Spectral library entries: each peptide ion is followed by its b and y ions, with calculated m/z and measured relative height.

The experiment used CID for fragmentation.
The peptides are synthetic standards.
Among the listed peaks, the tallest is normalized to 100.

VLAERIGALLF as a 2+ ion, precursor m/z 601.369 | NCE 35
[213.160, 5] b2+;[279.170, 15] y2+;[284.197, 2] b3+;[392.254, 4] y3+
[405.745, 3] b8++;[413.239, 6] b4+;[459.774, 2] y8++;[462.287, 34] b9++
[463.292, 19] y4+;[495.293, 8] y9++;[518.829, 100] b10++;[520.313, 8] y5+
[551.835, 12] y10++;[569.341, 8] b5+;[633.397, 4] y6+;[682.425, 13] b6+
[739.446, 9] b7+;[789.498, 4] y7+;[810.483, 19] b8+;[918.541, 3] y8+
[923.567, 53] b9+;[989.578, 23] y9+;[1036.651, 13] b10+

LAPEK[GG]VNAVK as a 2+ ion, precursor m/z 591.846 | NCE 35
[499.785, 100] y8++;[535.304, 2] y9++;[772.468, 1] y6+;[998.563, 3] y8+
[1036.579, 1] b9+

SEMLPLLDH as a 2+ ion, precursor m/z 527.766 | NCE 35
[217.082, 25] b2+;[271.104, 2] y2+;[297.666, 1] y5++;[348.122, 31] b3+
[384.188, 2] y3+;[419.728, 6] y7++;[461.206, 48] b4+;[484.250, 2] y8++
[497.272, 2] y4+;[594.325, 100] y5+;[671.343, 1] b6+;[707.409, 23] y6+
[784.427, 2] b7+;[838.449, 44] y7+

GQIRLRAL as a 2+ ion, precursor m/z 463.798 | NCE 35
[186.087, 33] b2+;[203.139, 13] y2+;[359.240, 20] y3+;[362.732, 80] b6++
[371.258, 53] y6++;[398.251, 13] b7++;[435.288, 7] y7++;[455.272, 100] b4+
[472.324, 33] y4+;[568.357, 7] b5+;[724.458, 60] b6+

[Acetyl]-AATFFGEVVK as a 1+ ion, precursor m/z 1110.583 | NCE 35
[345.250, 7] y3+;[433.208, 76] b4+;[474.292, 5] y4+;[531.314, 20] y5+
[580.277, 100] b5+;[637.298, 58] b6+;[678.382, 21] y6+;[766.341, 76] b7+
[825.451, 12] y7+;[865.409, 38] b8+;[926.498, 14] y8+;[964.477, 3] b9+
[997.535, 18] y9+

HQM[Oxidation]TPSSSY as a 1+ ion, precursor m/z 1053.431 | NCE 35
[413.160, 9] b3+;[514.208, 51] b4+;[540.230, 100] y5+;[611.261, 1] b5+
[641.278, 28] y6+;[698.293, 13] b6+;[785.325, 16] b7+;[788.313, 33] y7+
[872.357, 44] b8+;[916.372, 43] y8+

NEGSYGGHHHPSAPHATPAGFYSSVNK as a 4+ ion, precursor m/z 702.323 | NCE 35
[244.093, 4] b2+;[447.256, 1] y4+;[516.260, 3] y15+++;[522.559, 8] b15+++
[534.288, 6] y5+;[535.269, 74] y10++;[538.718, 6] b10++;[545.271, 1] y16+++
[546.238, 10] b16+++;[577.621, 2] y17+++;[579.921, 50] b17+++;[585.793, 8] y11++
[612.272, 5] b18+++;[621.312, 3] y12++;[623.308, 1] y18+++;[630.761, 4] b12++
[635.951, 12] b19+++;[654.958, 9] b20+++;[665.253, 3] b7+;[666.279, 2] b13++
[668.994, 2] y19+++;[689.841, 7] y13++;[697.352, 3] y6+;[752.695, 11] y22+++
[758.335, 4] b22+++;[783.335, 5] b15++;[787.346, 2] b23+++;[802.311, 1] b8+
[807.049, 17] y23+++;[818.854, 11] b16++;[836.060, 7] y24+++;[844.420, 5] y7+
[849.379, 34] b25+++;[855.067, 100] y25+++;[865.928, 10] y17++;[869.377, 35] b17++
[887.394, 4] b26+++;[898.081, 2] y26+++;[901.441, 23] y8+;[939.370, 1] b9+
[972.479, 5] y9+;[981.933, 2] b20++;[1055.467, 3] b21++;[1069.531, 30] y10+
[1071.517, 3] y20++;[1076.429, 4] b10+;[1170.579, 2] y11+

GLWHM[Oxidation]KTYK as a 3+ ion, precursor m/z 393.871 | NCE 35
[147.113, 2] y1+;[171.113, 11] b2+;[310.176, 1] y2+;[343.681, 12] y5++
[385.194, 2] b6++;[411.224, 2] y3+;[412.210, 12] y6++;[494.251, 4] b4+
[505.250, 100] y7++;[517.250, 1] b8++;[686.354, 2] y5+

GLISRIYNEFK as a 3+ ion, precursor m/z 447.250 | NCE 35
[171.113, 5] b2+;[284.197, 2] b3+;[320.711, 1] b6++;[402.242, 1] b7++
[485.261, 2] y7++;[528.777, 14] y8++;[537.267, 1] y4+;[585.319, 100] y9++
[700.330, 2] y5+

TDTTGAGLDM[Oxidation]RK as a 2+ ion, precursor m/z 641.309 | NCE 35
[217.082, 3] b2+;[303.214, 2] y2+;[318.130, 2] b3+;[368.195, 1] y6++
[432.224, 9] y8++;[450.249, 36] y3+;[476.199, 2] b5+;[482.748, 9] y9++
[533.271, 100] y10++;[547.236, 7] b6+;[565.276, 10] y4+;[568.256, 2] b11++
[590.785, 8] y11++;[604.257, 2] b7+;[678.360, 5] y5+;[717.341, 6] b8+
[735.382, 29] y6+;[806.419, 9] y7+;[832.368, 14] b9+;[863.440, 20] y8+
[964.488, 7] y9+;[1065.536, 3] y10+;[1135.505, 3] b11+

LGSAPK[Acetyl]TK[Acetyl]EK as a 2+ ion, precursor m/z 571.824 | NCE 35
[171.113, 1] b2+;[258.145, 6] b3+;[276.155, 1] y2+;[329.182, 10] b4+
[407.737, 52] y6++;[426.235, 2] b5+;[443.256, 20] y7++;[446.261, 4] y3+
[486.772, 16] y8++;[515.282, 9] y9++;[547.309, 9] y4+;[596.340, 3] b6+
[697.388, 2] b7+;[717.414, 5] y5+;[814.467, 100] y6+;[867.493, 2] b8+
[885.504, 9] y7+;[972.536, 4] y8+;[996.536, 4] b9+;[1029.557, 3] y9+

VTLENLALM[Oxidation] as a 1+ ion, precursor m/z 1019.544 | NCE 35
[350.174, 3] y3+;[443.250, 2] b4+;[463.258, 8] y4+;[557.293, 4] b5+
[577.301, 15] y5+;[670.377, 35] b6+;[706.344, 35] y6+;[741.414, 63] b7+
[819.428, 52] y7+;[854.498, 100] b8+;[920.476, 3] y8+